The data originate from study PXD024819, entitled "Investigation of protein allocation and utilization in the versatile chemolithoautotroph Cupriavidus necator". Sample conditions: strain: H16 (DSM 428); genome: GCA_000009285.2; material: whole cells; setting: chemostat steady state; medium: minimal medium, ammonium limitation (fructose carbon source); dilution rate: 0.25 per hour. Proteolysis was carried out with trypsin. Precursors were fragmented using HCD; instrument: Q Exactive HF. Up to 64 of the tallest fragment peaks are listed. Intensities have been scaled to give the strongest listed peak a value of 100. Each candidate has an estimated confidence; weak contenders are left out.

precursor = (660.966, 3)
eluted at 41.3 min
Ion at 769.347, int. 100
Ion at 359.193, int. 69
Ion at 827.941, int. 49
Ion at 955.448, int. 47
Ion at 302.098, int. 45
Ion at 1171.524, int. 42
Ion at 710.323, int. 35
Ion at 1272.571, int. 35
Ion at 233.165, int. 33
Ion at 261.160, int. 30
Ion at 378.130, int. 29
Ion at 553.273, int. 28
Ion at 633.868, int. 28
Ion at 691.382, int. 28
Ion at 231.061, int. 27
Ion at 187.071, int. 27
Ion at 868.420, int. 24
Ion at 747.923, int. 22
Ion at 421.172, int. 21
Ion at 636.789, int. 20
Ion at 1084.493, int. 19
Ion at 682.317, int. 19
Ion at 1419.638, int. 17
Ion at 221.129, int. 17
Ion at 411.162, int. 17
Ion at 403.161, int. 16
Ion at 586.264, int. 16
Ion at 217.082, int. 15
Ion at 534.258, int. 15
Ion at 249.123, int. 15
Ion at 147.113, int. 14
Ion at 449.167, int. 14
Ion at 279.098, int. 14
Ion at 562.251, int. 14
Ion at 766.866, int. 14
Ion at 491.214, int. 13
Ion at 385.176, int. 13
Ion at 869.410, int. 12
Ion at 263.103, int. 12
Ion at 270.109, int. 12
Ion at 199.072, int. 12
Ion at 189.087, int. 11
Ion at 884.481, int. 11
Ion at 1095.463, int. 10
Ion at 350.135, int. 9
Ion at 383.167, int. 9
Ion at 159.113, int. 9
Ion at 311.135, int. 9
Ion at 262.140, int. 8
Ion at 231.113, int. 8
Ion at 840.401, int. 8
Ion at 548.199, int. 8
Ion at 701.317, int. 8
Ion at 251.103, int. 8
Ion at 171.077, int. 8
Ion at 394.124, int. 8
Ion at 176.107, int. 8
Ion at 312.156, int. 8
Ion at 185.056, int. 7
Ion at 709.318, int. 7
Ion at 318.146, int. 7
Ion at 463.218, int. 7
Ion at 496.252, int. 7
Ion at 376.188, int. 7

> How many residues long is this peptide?
18 residues in total.

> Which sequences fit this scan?
- AN(+0.98)DFLFTSESVSEGHPDK	0.98

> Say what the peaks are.
147.113 -> y1, 171.077 -> internal TS-H2O, 187.071 -> b2, 189.087 -> internal TS, 199.072 -> internal SE-H2O, 217.082 -> internal SE, 221.129 -> internal FT-CO, 231.061 -> internal N(+0.98)D, 231.113 -> internal FT-H2O, 233.165 -> internal FL-CO, 249.123 -> internal FT, 261.160 -> internal FL, 262.140 -> y2, 263.103 -> internal DF, 302.098 -> b3, 359.193 -> y3, 376.188 -> internal DFL, 378.130 -> internal N(+0.98)DF, 385.176 -> y7^2+, 411.162 -> internal SEGH, 421.172 -> a4, 449.167 -> b4, 491.214 -> internal N(+0.98)DFL, 496.252 -> y4, 534.258 -> a5, 553.273 -> y5, 562.251 -> b5, 586.264 -> y11^2+, 636.789 -> y12^2+, 682.317 -> y6, 701.317 -> y13-H2O^2+, 709.318 -> b6, 710.323 -> y13^2+, 766.866 -> y14^2+, 769.347 -> y7, 840.401 -> y15^2+, 868.420 -> y8, 955.448 -> y9, 1084.493 -> y10, 1095.463 -> b10-H2O, 1171.524 -> y11, 1272.571 -> y12, 1419.638 -> y13